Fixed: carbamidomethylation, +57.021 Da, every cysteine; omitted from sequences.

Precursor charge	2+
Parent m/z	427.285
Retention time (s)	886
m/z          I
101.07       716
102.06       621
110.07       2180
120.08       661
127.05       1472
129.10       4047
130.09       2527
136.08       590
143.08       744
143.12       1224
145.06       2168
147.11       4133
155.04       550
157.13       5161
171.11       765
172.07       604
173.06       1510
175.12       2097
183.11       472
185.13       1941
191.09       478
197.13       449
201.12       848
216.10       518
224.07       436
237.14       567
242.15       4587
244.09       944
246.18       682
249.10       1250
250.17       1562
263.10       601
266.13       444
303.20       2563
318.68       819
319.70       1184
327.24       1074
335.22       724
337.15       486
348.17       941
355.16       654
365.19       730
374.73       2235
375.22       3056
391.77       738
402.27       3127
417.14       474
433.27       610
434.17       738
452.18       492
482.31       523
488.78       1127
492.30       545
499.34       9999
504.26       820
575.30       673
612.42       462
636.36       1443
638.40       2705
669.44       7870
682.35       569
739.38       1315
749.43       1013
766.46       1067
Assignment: ALGLPVKR
Confidence: secure
Calculated monoisotopic mass: 852.5545 Da
Bond coverage: 5 of 7
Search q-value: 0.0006
Ion assignments: 157.13 [a2], 175.12 [y1], 185.13 [b2], 242.15 [b3], 250.17 [y4(2+)], 335.22 [y6(2+)], 391.77 [y7(2+)], 482.31 [y4-NH3], 499.34 [y4], 612.42 [y5], 669.44 [y6]

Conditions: Biological source: Vibrio cholerae O1 biovar El Tor str. N16961. Experimental condition: strain: N16961; material: membrane fraction; fraction: gel band 10. Proteins were subjected to digestion with trypsin. Instrument: Orbitrap Fusion Lumos.